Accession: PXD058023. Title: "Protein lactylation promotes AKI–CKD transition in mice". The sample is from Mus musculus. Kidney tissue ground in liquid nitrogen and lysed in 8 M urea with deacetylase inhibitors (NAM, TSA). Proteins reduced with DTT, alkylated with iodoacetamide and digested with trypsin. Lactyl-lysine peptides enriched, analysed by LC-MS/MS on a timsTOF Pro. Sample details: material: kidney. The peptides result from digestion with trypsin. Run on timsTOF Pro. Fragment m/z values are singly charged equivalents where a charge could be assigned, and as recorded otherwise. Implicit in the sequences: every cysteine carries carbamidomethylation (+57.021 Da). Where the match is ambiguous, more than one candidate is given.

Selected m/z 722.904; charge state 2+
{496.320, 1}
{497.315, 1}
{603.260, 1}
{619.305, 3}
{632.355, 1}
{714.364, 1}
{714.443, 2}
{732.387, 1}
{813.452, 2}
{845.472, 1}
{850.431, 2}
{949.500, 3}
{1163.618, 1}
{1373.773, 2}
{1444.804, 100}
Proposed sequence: ADIK(hib)IWVLTGDK (very weak, 35%); else something unlisted (moderate, 65%)
Measured neutral mass: 1443.793 Da
Explained peaks: 632.355 = y6, 1373.773 = y11, 813.452 = b6, 1444.804 = precursor